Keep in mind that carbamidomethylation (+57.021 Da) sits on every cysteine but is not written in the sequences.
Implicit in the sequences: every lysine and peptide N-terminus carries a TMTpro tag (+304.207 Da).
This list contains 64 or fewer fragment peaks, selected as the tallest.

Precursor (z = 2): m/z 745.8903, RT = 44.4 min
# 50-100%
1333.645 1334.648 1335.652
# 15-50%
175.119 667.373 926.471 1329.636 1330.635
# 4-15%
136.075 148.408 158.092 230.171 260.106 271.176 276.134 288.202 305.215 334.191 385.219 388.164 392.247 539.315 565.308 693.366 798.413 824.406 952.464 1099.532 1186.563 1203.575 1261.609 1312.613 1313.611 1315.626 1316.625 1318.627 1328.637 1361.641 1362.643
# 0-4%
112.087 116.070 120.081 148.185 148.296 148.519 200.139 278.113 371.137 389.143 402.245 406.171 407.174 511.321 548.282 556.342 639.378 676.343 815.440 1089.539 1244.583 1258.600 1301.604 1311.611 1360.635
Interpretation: SFQMQYNLR [99%]
Theoretical neutral mass: 1489.7672 Da; Error: -0.8 ppm; Explained intensity: 32%; Bonds covered: 8 of 8; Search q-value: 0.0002; Species: Homo sapiens
Peak identities:
immonium R-NH3	112.087
immonium F	120.081
immonium Y	136.075
y1-NH3	158.092
y1	175.119
y2-NH3	271.176
y2	288.202
whole tag	305.215
y3-NH3	385.219
internal QMQ	388.164
b1	392.247
y3	402.245
internal QYN	406.171
internal FQM	407.174
a2	511.321
b2	539.315
y4-NH3	548.282
y4	565.308
a3	639.378
b3	667.373
y5-NH3	676.343
y5	693.366
b4	798.413
y6	824.406
b5	926.471
y7	952.464
b6	1089.539
y8	1099.532
b7	1203.575

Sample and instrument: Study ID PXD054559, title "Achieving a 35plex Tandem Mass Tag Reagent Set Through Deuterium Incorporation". Organism of origin: Homo sapiens. Sample conditions: material: cells. The enzyme used for digestion was trypsin. Fragment ions were generated by HCD.